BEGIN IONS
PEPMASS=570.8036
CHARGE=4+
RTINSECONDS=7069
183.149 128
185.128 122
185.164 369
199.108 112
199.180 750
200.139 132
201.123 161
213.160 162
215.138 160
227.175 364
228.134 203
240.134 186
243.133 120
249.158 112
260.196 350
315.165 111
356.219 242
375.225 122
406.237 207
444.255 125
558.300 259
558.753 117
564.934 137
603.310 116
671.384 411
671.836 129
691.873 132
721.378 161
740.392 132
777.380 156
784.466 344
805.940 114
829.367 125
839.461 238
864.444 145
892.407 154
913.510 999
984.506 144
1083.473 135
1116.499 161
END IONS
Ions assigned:
* 260.196 = y(2) +IK
* 375.225 = y(3) +D
* 777.380 = y(7)
* 892.407 = y(8) +N(+0.98)
* 1116.499 = y(10) +SH
* 558.753 = y(10)^2+
* 671.836 = y(12)^2+ +LI
* 721.378 = y(13)^2+ +V
* 200.139 = b(2) +AK
* 740.392 = b(7)
* 839.461 = b(8) +V
Leading candidate: AKEKPDAVVLISHN(+0.98)GMDVDIK (prob. 90%)
Precursor error: +0.9 ppm; Matched intensity: 22%; Bonds covered: 9 of 20; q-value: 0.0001; Protein match: Sulfur oxidation protein SoxB (soxB, Q8KDM5); Protein positions: 308-328; Precursor neutral mass: 2279.185 Da; Residues whose order the peaks leave open: A1-K2, E3-A7, S12-H13, G15-V18, I20-K21

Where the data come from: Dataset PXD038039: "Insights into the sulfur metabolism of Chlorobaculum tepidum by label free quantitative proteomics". Species of origin: Chlorobaculum tepidum TLS. Experimental condition: material: whole cell lysate; time: 20 hours post incubation. Enzymatic digestion was performed using trypsin. Fragmentation was carried out by HCD.